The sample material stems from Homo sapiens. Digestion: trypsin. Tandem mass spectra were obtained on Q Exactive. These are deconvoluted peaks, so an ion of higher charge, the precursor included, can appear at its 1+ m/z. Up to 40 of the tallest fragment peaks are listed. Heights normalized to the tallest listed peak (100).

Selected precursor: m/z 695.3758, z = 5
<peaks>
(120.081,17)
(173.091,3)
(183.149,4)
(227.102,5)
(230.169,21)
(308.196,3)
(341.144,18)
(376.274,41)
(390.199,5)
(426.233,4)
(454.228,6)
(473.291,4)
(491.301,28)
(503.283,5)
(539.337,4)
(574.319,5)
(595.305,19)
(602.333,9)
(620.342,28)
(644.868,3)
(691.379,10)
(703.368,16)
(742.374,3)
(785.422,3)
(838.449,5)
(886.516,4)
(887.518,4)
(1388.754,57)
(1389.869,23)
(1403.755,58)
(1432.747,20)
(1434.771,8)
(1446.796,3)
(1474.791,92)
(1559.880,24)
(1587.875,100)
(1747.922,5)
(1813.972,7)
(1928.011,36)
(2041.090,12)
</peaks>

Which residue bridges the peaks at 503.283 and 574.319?
Gap of 71.036 observed, consistent with residue mass 71.037 for alanine (A).

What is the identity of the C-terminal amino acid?
Lysine [K].

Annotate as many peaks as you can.
120.08 imm. F, 173.09 int. TA, 227.10 int. PE, 230.17 whole tag, 308.20 int. LPP, 341.14 int. PEN, 376.27 y1+, 390.20 b1+, 454.23 int. IPEN, 473.29 y2-H2O+, 491.30 y2+, 503.28 b2+, 574.32 b3+, 595.31 int. PPLTAD, 602.33 y3-H2O+, 620.34 y3+, 644.87 b7++, 691.38 y4+, 703.37 b4+, 838.45 y5+, 1403.76 b8+, 1432.75 y11+, 1446.80 a9+, 1474.79 b9+, 1559.88 a10+, 1587.88 b10+, 1813.97 b12+, 1928.01 b13+, 2041.09 b14+

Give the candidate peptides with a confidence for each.
[TMT6plex]-C[Carbamidomethyl]IAEVEK[TMT6plex]DAIPENLPPLTADFAEDK[TMT6plex], high

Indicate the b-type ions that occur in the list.
b1, b2, b3, b4, b7, b8, b9, b10, b12, b13 and b14.

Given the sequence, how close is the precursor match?
Error +0.3 ppm vs. calculated m/z 695.3756.